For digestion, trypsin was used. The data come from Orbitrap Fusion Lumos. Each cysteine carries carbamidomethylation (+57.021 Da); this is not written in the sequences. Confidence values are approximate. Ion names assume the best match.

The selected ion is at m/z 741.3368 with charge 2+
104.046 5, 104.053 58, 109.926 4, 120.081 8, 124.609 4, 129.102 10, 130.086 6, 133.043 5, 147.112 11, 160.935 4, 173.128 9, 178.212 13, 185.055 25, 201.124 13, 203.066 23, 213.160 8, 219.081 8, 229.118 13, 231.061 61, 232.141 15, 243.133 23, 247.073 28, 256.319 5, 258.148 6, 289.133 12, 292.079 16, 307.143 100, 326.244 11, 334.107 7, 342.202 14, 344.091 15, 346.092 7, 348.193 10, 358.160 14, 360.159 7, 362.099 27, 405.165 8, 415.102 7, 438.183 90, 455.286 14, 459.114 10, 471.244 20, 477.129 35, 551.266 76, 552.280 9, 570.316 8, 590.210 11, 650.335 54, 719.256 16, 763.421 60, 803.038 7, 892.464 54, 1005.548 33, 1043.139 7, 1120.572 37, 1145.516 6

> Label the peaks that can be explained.
104.053	Imm-M
129.102	y1-H2O+
130.086	y1-NH3+
133.043	Imm-C(cam)
147.112	y1+
201.124	internal-DL-CO
203.066	a2+
213.160	internal-LV
219.081	internal-DM-CO
229.118	internal-DL
231.061	b2+
243.133	internal-LE
247.073	internal-DM
289.133	y2-H2O+
292.079	internal-MC
307.143	y2+
326.244	internal-LVL
334.107	a3+
342.202	internal-ELV
344.091	b3-H2O+
358.160	internal-DLE
360.159	internal-MDL
362.099	b3+
438.183	y3+
455.286	internal-LELV
459.114	b4-H2O+
471.244	internal-DLEL
477.129	b4+
551.266	y4+
552.280	y9-NH3++
590.210	b5+
650.335	y5+
719.256	b6+
763.421	y6+
892.464	y7+
1005.548	y8+
1120.572	y9+

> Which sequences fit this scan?
DDMDLELVLMCK
Chance of being right: 0.99

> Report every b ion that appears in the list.
b2, b3, b4, b5 and b6.

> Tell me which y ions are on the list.
y1, y2, y3, y4, y5, y6, y7, y8 and y9.